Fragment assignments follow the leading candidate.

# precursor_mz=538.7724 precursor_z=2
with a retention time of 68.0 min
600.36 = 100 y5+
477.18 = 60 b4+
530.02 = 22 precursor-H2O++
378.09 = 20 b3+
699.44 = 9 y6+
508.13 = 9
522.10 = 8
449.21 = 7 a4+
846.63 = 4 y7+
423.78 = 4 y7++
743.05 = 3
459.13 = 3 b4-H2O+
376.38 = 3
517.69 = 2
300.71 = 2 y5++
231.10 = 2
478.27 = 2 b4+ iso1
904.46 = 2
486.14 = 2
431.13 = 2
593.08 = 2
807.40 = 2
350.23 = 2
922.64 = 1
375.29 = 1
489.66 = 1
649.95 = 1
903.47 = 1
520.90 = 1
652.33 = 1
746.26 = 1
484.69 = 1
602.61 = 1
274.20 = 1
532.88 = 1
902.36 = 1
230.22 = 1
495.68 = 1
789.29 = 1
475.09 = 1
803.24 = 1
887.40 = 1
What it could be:
* DDFVPQTVR, probability 99%
Modifications: none; Formula: C47H73N13O16; Intensity explained: 79%; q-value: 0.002; Source protein: Beta-alanine synthase (PAPYR_7641, A0ABQ8UCJ0); Residues: 378-386; Protein's organism: Paratrimastix pyriformis; Residues the ladder does not order: P5-R9

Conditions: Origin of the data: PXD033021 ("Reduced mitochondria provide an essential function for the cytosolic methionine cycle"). Origin (species): Paratrimastix pyriformis. Sample details: material: cells; tmt channels: differential centrifugation subcellular fractions (LOPIT). Digestion of the proteins employed trypsin. Run on Orbitrap Fusion, fragmented with CID. Fragments were measured at unit resolution, so match them within 0.5 m/z.